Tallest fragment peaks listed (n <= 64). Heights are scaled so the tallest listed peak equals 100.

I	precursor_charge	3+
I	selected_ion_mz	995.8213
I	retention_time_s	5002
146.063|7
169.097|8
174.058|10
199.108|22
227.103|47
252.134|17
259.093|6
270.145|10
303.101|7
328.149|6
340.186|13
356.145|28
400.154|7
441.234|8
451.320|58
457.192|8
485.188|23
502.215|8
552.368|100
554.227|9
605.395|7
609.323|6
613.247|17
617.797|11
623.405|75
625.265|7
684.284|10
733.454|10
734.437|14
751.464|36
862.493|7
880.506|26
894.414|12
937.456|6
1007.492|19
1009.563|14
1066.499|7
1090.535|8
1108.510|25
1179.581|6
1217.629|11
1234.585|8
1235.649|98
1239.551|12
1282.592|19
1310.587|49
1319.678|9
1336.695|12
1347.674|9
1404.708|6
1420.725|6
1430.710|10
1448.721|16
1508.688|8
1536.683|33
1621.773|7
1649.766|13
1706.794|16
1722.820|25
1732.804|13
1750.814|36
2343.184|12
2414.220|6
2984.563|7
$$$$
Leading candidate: [+42.0106]-MEPATAPRPDMAPELTPEEEQATK[+304.2071]
Probability correct: 0.99
Formula: C121[13C]7H206N30[15N]2O45S2; Explained intensity: 85%; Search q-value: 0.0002; Protein match: Tyrosine-protein phosphatase non-receptor type 9 (Ptpn9, Q641Z2); Location: 1-24
Annotated peaks: 552.368 = y2+; 1235.649 = y8+; 623.405 = y3+; 451.320 = y1+; 1310.587 = b12+; 227.103 = int(EP); 751.464 = y4+; 1750.814 = b16+; 1536.683 = b14+; 356.145 = int(PEE); 880.506 = y5+; 1108.510 = b10+; 1722.820 = a16+; 485.188 = int(PEEE); 199.108 = int(TP); 1282.592 = a12+; 252.134 = int(PAT-H2O); 613.247 = int(PEEEQ); 734.437 = y4-NH3+; 1649.766 = b15+; 340.186 = int(PEL); 1732.804 = b16-H2O+; 1336.695 = y9+; 2343.184 = y18+; 1239.551 = b11+; 1217.629 = y8-H2O+; 270.145 = int(PAT); 174.058 = b1+; 684.284 = int(PEEEQA); 733.454 = y4-H2O+; 554.227 = b5-H2O+; 457.192 = int(TPEE); 169.097 = int(PA); 1508.688 = a14+; 441.234 = int(PELT); 605.395 = y3-H2O+; 862.493 = y5-H2O+; 625.265 = b6-H2O+; 303.101 = b2+; 146.063 = a1+; 400.154 = b3+; 1621.773 = a15+; 2414.220 = y19+; 609.323 = y8-H2O++; 328.149 = int(TPE); 259.093 = int(EE)

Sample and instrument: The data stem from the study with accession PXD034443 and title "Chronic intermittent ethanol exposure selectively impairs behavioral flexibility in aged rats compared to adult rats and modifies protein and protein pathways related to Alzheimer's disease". Biological source: Rattus norvegicus. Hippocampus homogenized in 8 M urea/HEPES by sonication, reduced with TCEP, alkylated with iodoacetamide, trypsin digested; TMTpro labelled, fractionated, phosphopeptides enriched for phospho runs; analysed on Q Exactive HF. Recorded for this sample: material: hippocampus; time: young adult (8 weeks old at start); tmt mix: ethanol gavage and water gavage rats; fraction: 3. The digestion used trypsin. MS instrument: Q Exactive HF.